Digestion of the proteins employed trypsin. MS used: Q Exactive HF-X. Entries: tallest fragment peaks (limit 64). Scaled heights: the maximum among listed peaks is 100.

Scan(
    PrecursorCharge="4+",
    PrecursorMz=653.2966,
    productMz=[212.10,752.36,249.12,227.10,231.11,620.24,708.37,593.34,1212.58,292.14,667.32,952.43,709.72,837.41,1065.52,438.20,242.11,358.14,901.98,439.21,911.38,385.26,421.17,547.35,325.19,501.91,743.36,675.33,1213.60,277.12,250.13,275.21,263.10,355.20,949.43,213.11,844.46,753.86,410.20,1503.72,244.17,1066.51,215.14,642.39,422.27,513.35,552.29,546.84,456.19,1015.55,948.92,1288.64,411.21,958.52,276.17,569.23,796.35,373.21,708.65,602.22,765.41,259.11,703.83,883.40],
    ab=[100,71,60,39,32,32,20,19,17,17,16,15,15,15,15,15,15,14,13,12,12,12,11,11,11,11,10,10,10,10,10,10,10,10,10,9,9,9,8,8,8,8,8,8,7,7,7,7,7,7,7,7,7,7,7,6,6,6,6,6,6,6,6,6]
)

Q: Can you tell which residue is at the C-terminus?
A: It is lysine (K).

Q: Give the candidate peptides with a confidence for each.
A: EFPNPEMFDPGHFLDEN(deam)GNFKK
Assignment confidence: 0.98

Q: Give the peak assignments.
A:
275.21 → y2
422.27 → y3
593.34 → y5
708.37 → y6
837.41 → y7
952.43 → y8
1065.52 → y9
1212.58 → y10
675.33 → y11(2+)
703.83 → y12(2+)
1503.72 → y13
752.36 → y13(2+)
501.91 → y13(3+)
883.40 → y15(2+)
948.92 → y16(2+)
277.12 → b2
410.20 → y7-H2O(2+)
743.36 → y13-H2O(2+)
259.11 → b2-H2O
249.12 → a2
292.14 → PGH internal
358.14 → PEM internal
438.20 → PNPE internal
439.21 → PGHF internal
552.29 → PGHFL internal
620.24 → PEMFD internal
667.32 → PGHFLD internal
949.43 → y16(2+) M+1

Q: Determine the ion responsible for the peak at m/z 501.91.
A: m/z 501.91 is due to y13(3+), that is, the last 13 residues (PGHFLDENGNFKK), charge 3+.

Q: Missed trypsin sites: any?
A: Missed after K21; count 1.

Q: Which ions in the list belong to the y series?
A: y2, y3, y5, y6, y7, y8, y9, y10, y11, y12, y13, y15 and y16.